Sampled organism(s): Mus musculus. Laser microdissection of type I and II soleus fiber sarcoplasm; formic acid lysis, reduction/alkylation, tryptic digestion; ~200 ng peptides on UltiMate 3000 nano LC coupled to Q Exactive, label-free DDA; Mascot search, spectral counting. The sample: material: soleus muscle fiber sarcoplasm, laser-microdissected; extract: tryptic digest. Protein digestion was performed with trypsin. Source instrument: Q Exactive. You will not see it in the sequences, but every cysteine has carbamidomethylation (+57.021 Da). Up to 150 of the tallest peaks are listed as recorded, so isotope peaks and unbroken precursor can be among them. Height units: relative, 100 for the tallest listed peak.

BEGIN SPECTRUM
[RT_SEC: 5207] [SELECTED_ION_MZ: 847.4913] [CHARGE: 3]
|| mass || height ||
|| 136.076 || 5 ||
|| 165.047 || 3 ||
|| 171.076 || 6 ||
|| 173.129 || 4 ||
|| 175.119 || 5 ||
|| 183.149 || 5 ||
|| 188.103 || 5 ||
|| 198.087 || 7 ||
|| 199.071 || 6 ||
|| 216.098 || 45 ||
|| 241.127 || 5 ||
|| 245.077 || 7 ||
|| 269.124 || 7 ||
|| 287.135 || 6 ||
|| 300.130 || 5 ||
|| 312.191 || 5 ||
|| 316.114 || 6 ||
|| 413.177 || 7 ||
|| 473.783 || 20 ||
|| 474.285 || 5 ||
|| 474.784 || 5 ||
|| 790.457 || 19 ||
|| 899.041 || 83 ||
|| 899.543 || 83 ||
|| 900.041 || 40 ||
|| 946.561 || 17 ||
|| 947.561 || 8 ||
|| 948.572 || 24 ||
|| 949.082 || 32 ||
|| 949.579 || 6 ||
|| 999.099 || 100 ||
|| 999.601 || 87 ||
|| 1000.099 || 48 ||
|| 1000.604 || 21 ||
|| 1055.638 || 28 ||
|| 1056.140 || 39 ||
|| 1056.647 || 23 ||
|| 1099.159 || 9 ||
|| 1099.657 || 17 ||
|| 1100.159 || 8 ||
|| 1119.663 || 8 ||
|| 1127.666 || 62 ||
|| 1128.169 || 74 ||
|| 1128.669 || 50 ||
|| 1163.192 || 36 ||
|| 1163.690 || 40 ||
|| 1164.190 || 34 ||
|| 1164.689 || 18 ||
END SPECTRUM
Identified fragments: 175.12 (y1 +R) | 790.46 (y8) | 946.56 (y9 +R) | 473.78 (y9 2+) | 899.04 (y17 2+) | 948.57 (y18 2+ +V) | 999.10 (y19 2+ +T) | 1055.64 (y20 2+ +I) | 1099.16 (y21 2+ +S) | 1127.67 (y22 2+ +G) | 1163.19 (y23 2+ +A) | 216.10 (b2 +NT) | 287.14 (b3 +A) | 198.09 (b2-H2O) | 199.07 (b2-NH3) | 269.12 (b3-H2O) | 413.18 (b5-H2O) | 188.10 (a2) | 312.19 (int PIT) | 474.29 (y9 2+ M+1) | 474.78 (y9 2+ M+2) | 899.54 (y17 2+ M+1) | 900.04 (y17 2+ M+2) | 947.56 (y9 M+1) | 999.60 (y19 2+ M+1) | 1000.10 (y19 2+ M+2) | 1000.60 (y19 2+ M+3) | 1056.14 (y20 2+ M+1) | 1056.65 (y20 2+ M+2) | 1099.66 (y21 2+ M+1) | 1100.16 (y21 2+ M+2) | 1128.17 (y22 2+ M+1) | 1128.67 (y22 2+ M+2) | 1163.69 (y23 2+ M+1) | 1164.19 (y23 2+ M+2) | 1164.69 (y23 2+ M+3)
Possible identities: {"NTAGSITVPITVIVLDRPGPPGPIR": "good"}
Elemental formula: C114H194N32O33 | Calculated mass: 2539.4486 Da | Precursor error: +1.4 ppm | Intensity explained: 92% | Protein's organism: Mus musculus | Measured neutral mass: 2539.452 Da | Residues the ladder does not order: N1-T2, P9-D16, P18-I24